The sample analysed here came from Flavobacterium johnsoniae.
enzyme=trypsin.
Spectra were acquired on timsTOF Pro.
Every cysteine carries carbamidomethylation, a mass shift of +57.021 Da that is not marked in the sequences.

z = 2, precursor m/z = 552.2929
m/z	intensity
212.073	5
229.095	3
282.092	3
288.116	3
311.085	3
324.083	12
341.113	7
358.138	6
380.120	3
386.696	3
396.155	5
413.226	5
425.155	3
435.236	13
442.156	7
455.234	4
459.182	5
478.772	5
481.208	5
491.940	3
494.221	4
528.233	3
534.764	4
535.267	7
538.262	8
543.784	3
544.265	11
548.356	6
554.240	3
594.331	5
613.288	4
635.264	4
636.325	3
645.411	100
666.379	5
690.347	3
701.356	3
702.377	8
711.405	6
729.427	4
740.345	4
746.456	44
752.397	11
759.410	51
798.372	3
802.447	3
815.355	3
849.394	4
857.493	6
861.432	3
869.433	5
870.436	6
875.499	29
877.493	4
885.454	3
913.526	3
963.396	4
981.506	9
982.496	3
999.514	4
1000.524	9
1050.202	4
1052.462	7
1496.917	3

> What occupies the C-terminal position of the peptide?
Arginine, written R.

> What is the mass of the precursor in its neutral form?
In daltons, 1102.571, from (m/z − 1.00728) × 2.

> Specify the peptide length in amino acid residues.
9 residues in total.

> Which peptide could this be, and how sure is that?
* NNETPLFIR, secure, 99%

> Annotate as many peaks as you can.
* 645.411 = y5+
* 746.456 = y6+
* 875.499 = y7+
* 341.113 = b3-NH3+
* 442.156 = b4-NH3+
* 548.356 = y4+
* 857.493 = y7-H2O+
* 358.138 = b3+
* 459.182 = b4+
* 729.427 = y6-NH3+
* 543.784 = precursor-NH3++
* 229.095 = b2+
* 798.372 = b7-H2O+

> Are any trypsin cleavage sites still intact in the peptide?
None were missed.

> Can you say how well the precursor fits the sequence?
The mass error is -5.3 ppm, as the calculated m/z is 552.2958.

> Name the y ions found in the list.
y4, y5, y6 and y7.